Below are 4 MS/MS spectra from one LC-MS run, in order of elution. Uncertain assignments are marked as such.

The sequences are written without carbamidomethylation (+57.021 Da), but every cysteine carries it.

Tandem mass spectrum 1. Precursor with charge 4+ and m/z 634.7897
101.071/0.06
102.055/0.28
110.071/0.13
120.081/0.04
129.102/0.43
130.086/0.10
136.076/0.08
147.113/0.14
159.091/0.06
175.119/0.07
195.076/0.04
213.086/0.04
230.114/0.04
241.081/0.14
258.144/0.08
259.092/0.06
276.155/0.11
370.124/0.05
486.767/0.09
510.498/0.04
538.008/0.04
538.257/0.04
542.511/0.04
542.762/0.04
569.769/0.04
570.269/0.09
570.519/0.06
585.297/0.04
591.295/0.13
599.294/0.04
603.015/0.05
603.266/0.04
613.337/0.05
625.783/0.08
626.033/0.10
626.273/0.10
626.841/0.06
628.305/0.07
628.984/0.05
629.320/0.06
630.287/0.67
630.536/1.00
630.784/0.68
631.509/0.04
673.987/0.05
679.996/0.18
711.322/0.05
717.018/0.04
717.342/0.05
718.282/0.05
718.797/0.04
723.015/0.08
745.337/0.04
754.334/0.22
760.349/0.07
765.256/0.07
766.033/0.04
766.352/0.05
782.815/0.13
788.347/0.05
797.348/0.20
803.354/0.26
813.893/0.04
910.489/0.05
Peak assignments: 147.113 [y1], 276.155 [y2], 486.767 [y7^2], 591.295 [y13^3], 679.996 [y15^3], 723.015 [y16^3], 542.511 [y16^4], 241.081 [b2], 370.124 [b3], 782.815 [b12^2], 711.322 [b16^3], 754.334 [b17^3], 797.348 [b18^3], 129.102 [y1-H2O], 130.086 [y1-NH3], 258.144 [y2-H2O], 813.893 [y12-NH3^2], 213.086 [a2], 630.287 [parent-H2O^4], 630.536 [parent-NH3^4], 259.092 [internal EE], 101.071 [immonium Q], 102.055 [immonium E], 110.071 [immonium H], 159.091 [immonium W], 542.762 [y16^4 isotope], 630.784 [parent-NH3^4 isotope]
Match: [Gln->pyro-Glu]-QEEEHEQREEQEWPRKEEK - high, 99%
Precursor mass error: +1.4 ppm

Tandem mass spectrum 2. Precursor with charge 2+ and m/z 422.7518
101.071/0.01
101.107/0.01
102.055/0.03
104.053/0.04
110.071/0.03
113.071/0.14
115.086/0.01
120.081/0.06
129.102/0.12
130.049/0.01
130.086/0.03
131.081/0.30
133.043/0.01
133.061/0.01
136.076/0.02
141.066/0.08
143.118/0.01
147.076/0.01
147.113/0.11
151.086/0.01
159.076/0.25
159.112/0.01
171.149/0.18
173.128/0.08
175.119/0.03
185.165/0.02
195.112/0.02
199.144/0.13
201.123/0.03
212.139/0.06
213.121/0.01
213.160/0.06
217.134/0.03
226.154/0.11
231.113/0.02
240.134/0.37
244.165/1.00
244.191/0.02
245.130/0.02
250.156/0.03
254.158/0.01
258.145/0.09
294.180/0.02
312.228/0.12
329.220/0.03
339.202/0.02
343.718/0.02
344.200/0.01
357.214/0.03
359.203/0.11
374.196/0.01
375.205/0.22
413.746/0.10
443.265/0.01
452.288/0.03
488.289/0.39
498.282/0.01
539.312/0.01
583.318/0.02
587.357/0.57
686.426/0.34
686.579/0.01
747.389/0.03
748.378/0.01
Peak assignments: 147.113 [y1], 244.165 [y2], 375.205 [y3], 488.289 [y4], 587.357 [y5], 294.180 [y5^2], 686.426 [y6], 343.718 [y6^2], 159.076 [b2], 258.145 [b3], 357.214 [b4], 129.102 [y1-H2O], 130.086 [y1-NH3], 226.154 [y2-H2O], 141.066 [b2-H2O], 240.134 [b3-H2O], 339.202 [b4-H2O], 452.288 [b5-H2O], 131.081 [a2], 329.220 [a4], 413.746 [parent-H2O^2], 171.149 [internal VV-CO], 173.128 [internal TV-CO], 185.165 [internal VL-CO], 199.144 [internal VV], 201.123 [internal TV], 213.160 [internal VL], 217.134 [internal LM-CO], 245.130 [internal LM], 312.228 [internal VVL], 344.200 [internal VLM], 443.265 [internal VVLM], 101.107 [immonium K], 104.053 [immonium M]
Match: GTVVLMPK - fairly high, 90%
Precursor mass error: +0.3 ppm

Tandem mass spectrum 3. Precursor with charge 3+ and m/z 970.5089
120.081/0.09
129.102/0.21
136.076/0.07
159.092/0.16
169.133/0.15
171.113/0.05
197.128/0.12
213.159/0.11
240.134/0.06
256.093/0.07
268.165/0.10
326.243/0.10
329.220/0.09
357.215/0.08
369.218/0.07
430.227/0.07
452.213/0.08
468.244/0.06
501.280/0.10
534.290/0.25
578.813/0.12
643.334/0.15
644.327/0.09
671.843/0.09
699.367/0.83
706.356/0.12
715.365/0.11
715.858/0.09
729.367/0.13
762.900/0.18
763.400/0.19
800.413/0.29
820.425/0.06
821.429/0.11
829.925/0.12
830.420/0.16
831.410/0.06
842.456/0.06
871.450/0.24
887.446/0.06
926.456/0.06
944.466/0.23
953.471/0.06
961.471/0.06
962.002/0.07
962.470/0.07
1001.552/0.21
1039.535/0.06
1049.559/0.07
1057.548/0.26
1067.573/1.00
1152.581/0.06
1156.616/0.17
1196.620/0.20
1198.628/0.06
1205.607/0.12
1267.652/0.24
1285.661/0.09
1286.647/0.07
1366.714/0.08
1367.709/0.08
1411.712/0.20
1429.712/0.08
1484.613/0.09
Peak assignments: nothing assigned
Match: unassigned
Some peaks fit a peptide that may have been co-isolated: ISGVTGEGSGVIVEGSLVAEPVATPPAADTK (3+), giving 357.215 [b4], 644.327 [b7], 699.367 [y7], 800.413 [y8], 871.450 [y9], 944.466 [b11], 1057.548 [b12], 1067.573 [y11], 1156.616 [b13], 1196.620 [y12], 1267.652 [y13], 1285.661 [b14], 1366.714 [y14], 1429.712 [b16]

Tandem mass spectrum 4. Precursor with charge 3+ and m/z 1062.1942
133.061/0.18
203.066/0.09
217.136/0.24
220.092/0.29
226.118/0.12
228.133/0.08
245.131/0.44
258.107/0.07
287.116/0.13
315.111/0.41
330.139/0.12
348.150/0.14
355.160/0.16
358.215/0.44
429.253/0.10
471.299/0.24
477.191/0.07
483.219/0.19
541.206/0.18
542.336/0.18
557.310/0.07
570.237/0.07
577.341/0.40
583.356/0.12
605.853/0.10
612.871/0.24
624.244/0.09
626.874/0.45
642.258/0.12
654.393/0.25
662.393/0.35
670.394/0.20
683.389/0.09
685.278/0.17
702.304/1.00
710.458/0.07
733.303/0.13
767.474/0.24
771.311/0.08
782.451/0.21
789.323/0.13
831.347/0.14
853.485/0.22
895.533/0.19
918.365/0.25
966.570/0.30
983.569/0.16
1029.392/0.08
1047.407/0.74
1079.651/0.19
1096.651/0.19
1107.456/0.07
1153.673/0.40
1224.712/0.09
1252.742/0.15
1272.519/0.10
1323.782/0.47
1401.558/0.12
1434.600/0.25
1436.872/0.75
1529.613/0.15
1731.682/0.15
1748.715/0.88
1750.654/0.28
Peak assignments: nothing assigned
Match: no peptide assigned

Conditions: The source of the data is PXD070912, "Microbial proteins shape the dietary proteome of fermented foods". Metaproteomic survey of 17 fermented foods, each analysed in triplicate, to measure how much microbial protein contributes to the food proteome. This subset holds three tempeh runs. Experimental condition: material: tempeh; extract: SDS lysate, S-Trap tryptic peptides. For digestion, trypsin was used. For these measurements the instrument was Orbitrap Exploris 480 and fragmentation was done by HCD.